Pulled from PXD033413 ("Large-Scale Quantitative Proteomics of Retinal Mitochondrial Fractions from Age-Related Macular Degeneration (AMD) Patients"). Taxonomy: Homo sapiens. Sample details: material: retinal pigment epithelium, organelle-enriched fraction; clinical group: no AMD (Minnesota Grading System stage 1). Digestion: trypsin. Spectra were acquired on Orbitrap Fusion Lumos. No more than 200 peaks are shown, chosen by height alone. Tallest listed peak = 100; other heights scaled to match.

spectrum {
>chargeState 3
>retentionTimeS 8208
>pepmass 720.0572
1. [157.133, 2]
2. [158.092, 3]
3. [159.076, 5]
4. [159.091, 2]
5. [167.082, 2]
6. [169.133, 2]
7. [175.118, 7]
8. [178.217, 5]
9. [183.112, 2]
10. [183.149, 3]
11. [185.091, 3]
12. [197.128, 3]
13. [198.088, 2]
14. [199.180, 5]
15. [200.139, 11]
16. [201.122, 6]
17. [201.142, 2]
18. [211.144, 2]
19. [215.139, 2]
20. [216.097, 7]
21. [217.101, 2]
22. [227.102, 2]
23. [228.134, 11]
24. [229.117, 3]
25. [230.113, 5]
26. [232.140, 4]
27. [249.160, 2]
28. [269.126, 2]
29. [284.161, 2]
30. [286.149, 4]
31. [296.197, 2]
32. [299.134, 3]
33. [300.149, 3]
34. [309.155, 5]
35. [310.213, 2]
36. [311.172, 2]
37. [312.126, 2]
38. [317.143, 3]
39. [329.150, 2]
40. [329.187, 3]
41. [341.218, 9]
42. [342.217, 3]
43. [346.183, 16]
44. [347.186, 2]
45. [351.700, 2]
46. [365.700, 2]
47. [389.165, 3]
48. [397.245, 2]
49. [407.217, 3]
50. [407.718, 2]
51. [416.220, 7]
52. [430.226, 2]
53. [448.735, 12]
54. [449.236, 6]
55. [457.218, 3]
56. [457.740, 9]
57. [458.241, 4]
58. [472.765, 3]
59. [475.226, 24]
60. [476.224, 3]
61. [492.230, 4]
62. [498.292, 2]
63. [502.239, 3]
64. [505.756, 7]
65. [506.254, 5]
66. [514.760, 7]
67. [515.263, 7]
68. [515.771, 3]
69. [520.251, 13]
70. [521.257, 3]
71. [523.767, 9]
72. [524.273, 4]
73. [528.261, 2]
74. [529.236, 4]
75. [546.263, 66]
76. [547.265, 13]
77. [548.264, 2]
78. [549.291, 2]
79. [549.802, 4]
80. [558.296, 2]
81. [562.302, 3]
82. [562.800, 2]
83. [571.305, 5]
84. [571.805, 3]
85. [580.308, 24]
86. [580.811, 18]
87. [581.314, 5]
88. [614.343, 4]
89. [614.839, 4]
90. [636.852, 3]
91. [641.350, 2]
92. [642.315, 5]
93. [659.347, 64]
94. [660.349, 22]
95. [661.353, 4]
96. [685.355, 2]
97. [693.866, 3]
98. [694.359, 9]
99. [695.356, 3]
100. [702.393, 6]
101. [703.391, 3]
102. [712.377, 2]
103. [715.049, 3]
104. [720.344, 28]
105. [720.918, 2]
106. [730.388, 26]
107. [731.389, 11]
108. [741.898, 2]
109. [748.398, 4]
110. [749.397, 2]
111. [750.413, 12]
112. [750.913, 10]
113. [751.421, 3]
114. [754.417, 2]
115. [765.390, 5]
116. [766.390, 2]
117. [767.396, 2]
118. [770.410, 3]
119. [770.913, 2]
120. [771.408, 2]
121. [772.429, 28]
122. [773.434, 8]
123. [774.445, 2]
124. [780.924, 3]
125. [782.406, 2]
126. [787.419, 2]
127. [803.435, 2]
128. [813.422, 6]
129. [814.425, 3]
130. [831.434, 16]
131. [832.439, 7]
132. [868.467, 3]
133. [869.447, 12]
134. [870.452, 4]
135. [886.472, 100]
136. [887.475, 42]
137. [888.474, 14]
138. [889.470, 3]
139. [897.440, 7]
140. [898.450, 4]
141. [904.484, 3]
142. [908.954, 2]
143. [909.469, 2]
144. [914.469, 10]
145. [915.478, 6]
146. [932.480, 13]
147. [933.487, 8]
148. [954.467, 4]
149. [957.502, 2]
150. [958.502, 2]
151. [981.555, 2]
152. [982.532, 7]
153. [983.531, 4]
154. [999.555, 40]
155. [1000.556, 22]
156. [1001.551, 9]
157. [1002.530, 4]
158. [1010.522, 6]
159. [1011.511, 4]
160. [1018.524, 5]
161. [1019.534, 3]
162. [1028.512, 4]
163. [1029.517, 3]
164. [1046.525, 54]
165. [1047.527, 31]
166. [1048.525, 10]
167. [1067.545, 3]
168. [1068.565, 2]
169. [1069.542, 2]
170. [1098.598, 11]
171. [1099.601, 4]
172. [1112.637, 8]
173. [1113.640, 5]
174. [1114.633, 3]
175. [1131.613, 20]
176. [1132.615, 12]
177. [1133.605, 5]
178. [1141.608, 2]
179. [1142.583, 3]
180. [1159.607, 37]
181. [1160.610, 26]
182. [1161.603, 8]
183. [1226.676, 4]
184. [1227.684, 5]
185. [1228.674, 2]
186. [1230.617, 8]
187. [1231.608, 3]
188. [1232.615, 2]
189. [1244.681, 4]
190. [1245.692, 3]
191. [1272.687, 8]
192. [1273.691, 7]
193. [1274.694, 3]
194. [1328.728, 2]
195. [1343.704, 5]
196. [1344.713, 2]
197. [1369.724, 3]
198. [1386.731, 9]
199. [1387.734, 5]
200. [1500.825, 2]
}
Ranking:
1) ERFSPLTTNLINLLAENGR, probability 98%
Modified residues: none; Theoretical neutral mass: 2157.1542 Da; Error: -2.1 ppm; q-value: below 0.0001; Neutral mass: 2157.150 Da
Matched peaks: 158.09: y1-NH3 | 167.08: int. SP-H2O | 175.12: y1 | 183.15: int. PL-CO | 185.09: int. SP | 197.13: int. LT-H2O | 198.09: int. TN-H2O | 200.14: int. NL-CO | 201.14: int. NL-CO iso1 | 211.14: int. PL | 215.14: int. LT | 216.10: int. TN | 217.10: int. TN iso1 | 228.13: int. NL | 232.14: y2 | 269.13: b2-NH3 | 286.15: b2 | 299.13: int. TTN-H2O | 300.15: b5-H2O++ | 309.16: b5++ | 317.14: int. TTN | 341.22: int. NLI | 346.18: y3 | 347.19: y3 iso1 | 365.70: b6++ | 407.22: b7-H2O++ | 407.72: b7-H2O++ iso1 | 416.22: b7++ | 430.23: int. LTTN | 457.22: y4-H2O | 457.74: b8-H2O++ | 458.24: b8-H2O++ iso1 | 475.23: y4 | 502.24: b4-H2O | 514.76: b9-H2O++ | 515.26: b9-H2O++ iso1 | 520.25: b4 | 521.26: b4 iso1 | 523.77: b9++ | 524.27: b9++ iso1 | 529.24: y5-NH3 | 546.26: y5 | 547.27: y5 iso1 | 548.26: y5 iso2 | 571.31: b10-H2O++ | 571.81: b10-H2O++ iso1 | 580.31: b10++ | 580.81: b10++ iso1 | 581.31: b10++ iso2 | 636.85: b11++ | 642.32: y6-NH3 | 659.35: y6 | 660.35: y6 iso1 | 661.35: y6 iso2 | 685.36: b12-NH3++ | 693.87: b12++ | 702.39: a6 | 703.39: a6 iso1 | 712.38: b6-H2O | 730.39: b6 | 731.39: b6 iso1 | 741.90: b13-NH3++ | 750.41: b13++ | 750.91: b13++ iso1 | 751.42: b13++ iso2 | 754.42: y7-H2O | 772.43: y7 | 773.43: y7 iso1 | 774.45: y7 iso2 | 803.44: a7 | 813.42: b7-H2O | 814.43: b7-H2O iso1 | 831.43: b7 | 832.44: b7 iso1 | 868.47: y8-H2O | 869.45: y8-NH3 | 870.45: y8-NH3 iso1 | 886.47: y8 | 887.48: y8 iso1 | 888.47: y8 iso2 | 889.47: y8 iso3 | 904.48: a8 | 914.47: b8-H2O | 915.48: b8-H2O iso1 | 932.48: b8 | 933.49: b8 iso1 | 981.56: y9-H2O | 982.53: y9-NH3 | 983.53: y9-NH3 iso1 | 999.56: y9 | 1000.56: y9 iso1 | 1001.55: y9 iso2 | 1018.52: a9 | 1019.53: a9 iso1 | 1028.51: b9-H2O | 1029.52: b9-H2O iso1 | 1046.53: b9 | 1047.53: b9 iso1 | 1048.53: b9 iso2 | 1112.64: y10 | 1113.64: y10 iso1 | 1131.61: a10 | 1132.62: a10 iso1 | 1141.61: b10-H2O | 1142.58: b10-NH3 | 1159.61: b10 | 1160.61: b10 iso1 | 1161.60: b10 iso2 | 1226.68: y11 | 1227.68: y11 iso1 | 1272.69: b11 | 1273.69: b11 iso1 | 1274.69: b11 iso2 | 1386.73: b12 | 1387.73: b12 iso1